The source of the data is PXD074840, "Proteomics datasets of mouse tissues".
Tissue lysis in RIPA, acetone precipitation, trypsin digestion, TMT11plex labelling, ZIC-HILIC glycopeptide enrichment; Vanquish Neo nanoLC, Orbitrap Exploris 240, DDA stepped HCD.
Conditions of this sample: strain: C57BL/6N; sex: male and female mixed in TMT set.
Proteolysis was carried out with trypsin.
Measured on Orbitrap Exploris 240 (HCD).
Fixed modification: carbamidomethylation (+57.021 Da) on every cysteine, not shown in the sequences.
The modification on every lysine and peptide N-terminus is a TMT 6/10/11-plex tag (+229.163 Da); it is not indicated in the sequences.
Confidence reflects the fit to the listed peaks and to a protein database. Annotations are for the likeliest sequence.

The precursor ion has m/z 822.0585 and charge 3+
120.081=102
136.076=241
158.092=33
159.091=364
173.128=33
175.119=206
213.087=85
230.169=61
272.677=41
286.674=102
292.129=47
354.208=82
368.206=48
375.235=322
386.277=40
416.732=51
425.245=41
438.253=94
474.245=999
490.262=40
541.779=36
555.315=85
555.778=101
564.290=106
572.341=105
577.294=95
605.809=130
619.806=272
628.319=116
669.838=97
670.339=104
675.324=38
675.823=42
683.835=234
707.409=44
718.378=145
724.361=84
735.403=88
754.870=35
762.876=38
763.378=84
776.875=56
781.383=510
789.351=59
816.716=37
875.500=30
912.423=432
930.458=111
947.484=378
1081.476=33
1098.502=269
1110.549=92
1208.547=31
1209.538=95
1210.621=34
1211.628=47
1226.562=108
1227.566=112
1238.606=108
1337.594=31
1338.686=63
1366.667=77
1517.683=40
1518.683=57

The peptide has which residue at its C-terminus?
Arginine, i.e. R.

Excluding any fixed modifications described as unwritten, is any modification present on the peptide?
No, none to report.

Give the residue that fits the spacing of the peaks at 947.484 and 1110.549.
Measured gap 163.065 versus residue mass 163.063: a match to tyrosine (Y).

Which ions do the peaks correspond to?
175.119 = y(1) | 375.235 = y(3) | 490.262 = y(4) | 577.294 = y(5) | 724.361 = y(6) | 781.383 = y(7) | 912.423 = y(8) | 1098.502 = y(9) | 1226.562 = y(10) | 1517.683 = y(12) | 386.277 = b(1) | 572.341 = b(3) | 286.674 = b(3)^2 | 735.403 = b(4) | 368.206 = b(4)^2 | 416.732 = b(5)^2 | 947.484 = b(6) | 474.245 = b(6)^2 | 1110.549 = b(7) | 555.778 = b(7)^2 | 1238.606 = b(8) | 619.806 = b(8)^2 | 1366.667 = b(9) | 683.835 = b(9)^2 | 776.875 = b(10)^2 | 158.092 = y(1)-17 | 763.378 = y(7)-18 | 1081.476 = y(9)-17 | 1208.547 = y(10)-18 | 1209.538 = y(10)-17 | 1337.594 = y(11)-17 | 555.315 = b(3)-17 | 718.378 = b(4)-17 | 930.458 = b(6)-17 | 675.324 = b(9)-17^2 | 707.409 = a(4) | 213.087 = int. PD | 292.129 = int. YQ | 120.081 = Imm-F | 136.076 = Imm-Y | 159.091 = Imm-W | 230.169 = intact tag | 675.823 = b(9)-17^2+i | 1227.566 = y(10)+i | 1518.683 = y(12)+i

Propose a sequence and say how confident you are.
RGEYPDYQQWMGFSDSIR (confidence 99%)

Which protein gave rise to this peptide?
Gamma-crystallin B (Crygb, P04344), residues 60 to 77; number of other genes with the same peptide: 1.

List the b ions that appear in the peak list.
b1, b3, b4, b5, b6, b7, b8, b9 and b10.

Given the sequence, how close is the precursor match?
The mass error is +2.3 ppm, as the calculated m/z is 822.0566.